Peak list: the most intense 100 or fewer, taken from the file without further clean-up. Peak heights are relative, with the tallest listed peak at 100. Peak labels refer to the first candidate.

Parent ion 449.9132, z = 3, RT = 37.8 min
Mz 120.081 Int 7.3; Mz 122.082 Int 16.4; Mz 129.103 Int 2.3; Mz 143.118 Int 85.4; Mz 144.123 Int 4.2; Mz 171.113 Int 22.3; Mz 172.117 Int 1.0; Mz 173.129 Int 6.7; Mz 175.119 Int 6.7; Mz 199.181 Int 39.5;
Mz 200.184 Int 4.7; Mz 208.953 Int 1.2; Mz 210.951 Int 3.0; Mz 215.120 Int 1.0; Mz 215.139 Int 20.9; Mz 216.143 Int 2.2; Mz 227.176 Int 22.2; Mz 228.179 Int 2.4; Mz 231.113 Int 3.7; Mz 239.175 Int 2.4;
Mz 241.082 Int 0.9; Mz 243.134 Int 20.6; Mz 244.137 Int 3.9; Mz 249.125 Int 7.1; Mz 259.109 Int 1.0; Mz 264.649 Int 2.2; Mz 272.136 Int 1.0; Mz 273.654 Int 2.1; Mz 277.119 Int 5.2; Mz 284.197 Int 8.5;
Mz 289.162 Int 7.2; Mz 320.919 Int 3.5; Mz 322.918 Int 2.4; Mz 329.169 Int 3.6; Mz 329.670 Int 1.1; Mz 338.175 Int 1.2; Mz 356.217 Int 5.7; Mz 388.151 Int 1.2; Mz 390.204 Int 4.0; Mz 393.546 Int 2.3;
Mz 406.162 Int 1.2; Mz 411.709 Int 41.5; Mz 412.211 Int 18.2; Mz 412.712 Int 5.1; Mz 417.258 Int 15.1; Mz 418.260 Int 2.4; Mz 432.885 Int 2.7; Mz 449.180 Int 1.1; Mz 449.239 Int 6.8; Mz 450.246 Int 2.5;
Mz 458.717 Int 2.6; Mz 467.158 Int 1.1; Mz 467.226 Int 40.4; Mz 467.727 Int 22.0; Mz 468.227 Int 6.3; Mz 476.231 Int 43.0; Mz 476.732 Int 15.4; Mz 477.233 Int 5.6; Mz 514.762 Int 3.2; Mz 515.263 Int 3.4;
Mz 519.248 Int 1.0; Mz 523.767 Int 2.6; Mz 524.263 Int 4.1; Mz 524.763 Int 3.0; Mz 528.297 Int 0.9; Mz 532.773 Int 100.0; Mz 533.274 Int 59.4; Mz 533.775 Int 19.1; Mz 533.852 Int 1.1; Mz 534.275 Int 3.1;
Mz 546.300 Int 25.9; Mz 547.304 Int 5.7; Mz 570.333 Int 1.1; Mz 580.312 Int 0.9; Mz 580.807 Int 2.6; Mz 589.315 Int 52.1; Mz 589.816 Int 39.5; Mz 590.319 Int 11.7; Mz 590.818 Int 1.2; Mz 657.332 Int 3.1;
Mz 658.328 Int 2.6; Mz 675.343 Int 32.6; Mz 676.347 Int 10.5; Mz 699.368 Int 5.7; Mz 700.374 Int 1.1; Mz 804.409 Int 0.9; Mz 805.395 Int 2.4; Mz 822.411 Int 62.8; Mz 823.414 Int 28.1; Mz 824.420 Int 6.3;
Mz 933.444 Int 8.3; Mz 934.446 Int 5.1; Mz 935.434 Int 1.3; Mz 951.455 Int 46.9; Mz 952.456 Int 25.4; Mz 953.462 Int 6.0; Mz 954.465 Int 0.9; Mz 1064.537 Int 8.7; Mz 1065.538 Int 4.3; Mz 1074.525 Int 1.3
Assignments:
175.119 → y(1) +R
289.162 → y(2) +N
417.258 → y(3) +K
546.300 → y(4) +E
273.654 → y(4) 2+
675.343 → y(5) +E
338.175 → y(5) 2+
822.411 → y(6) +F
411.709 → y(6) 2+
951.455 → y(7) +E
476.231 → y(7) 2+
1064.537 → y(8) +L
532.773 → y(8) 2+
589.315 → y(9) 2+ +I
171.113 → b(2) +GL
284.197 → b(3) +I
272.136 → y(2)-NH3
264.649 → y(4)-H2O 2+
657.332 → y(5)-H2O
329.169 → y(5)-H2O 2+
933.444 → y(7)-H2O
467.226 → y(7)-H2O 2+
523.767 → y(8)-H2O 2+
524.263 → y(8)-NH3 2+
580.312 → y(9)-H2O 2+
580.807 → y(9)-NH3 2+
143.118 → a(2)
199.181 → internal LI-CO
215.139 → internal LE-CO
227.176 → internal LI
243.134 → internal LE
249.125 → internal EF-CO
259.109 → internal EF-H2O
277.119 → internal EF
356.217 → internal ILE
388.151 → internal EFE-H2O
390.204 → internal LEF
406.162 → internal EFE
519.248 → internal LEFE
120.081 → immonium F
144.123 → a(2) isotope
172.117 → b(2) isotope
200.184 → internal LI-CO isotope
216.143 → internal LE-CO isotope
228.179 → internal LI isotope
244.137 → internal LE isotope
329.670 → y(5)-H2O 2+ isotope
412.211 → y(6) 2+ isotope
412.712 → y(6) 2+ 2nd isotope
418.260 → y(3) isotope
467.727 → y(7)-H2O 2+ isotope
468.227 → y(7)-H2O 2+ 2nd isotope
476.732 → y(7) 2+ isotope
477.233 → y(7) 2+ 2nd isotope
524.763 → y(8)-NH3 2+ isotope
533.274 → y(8) 2+ isotope
533.775 → y(8) 2+ 2nd isotope
534.275 → y(8) 2+ 3rd isotope
547.304 → y(4) isotope
589.816 → y(9) 2+ isotope
590.319 → y(9) 2+ 2nd isotope
590.818 → y(9) 2+ 3rd isotope
676.347 → y(5) isotope
823.414 → y(6) isotope
824.420 → y(6) 2nd isotope
934.446 → y(7)-H2O isotope
952.456 → y(7) isotope
953.462 → y(7) 2nd isotope
954.465 → y(7) 3rd isotope
1065.538 → y(8) isotope
Rank 1: GLILEFEEKNR - confident, 99%
Modifications: none | Molecular formula: C60H98N16O19 | Mass error: -1.2 ppm | Intensity explained: 93% | Cleavages seen: 9 of 10 | Source protein: RNA polymerase II elongation factor ELL3 (ELL3, Q9HB65) | Protein positions: 385-395 | Species: Homo sapiens | Observed mass: 1346.718 Da | Residues the ladder does not order: G1-L2

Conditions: This one is from Homo sapiens. The digestion used trypsin. Tandem mass spectra were obtained by HCD.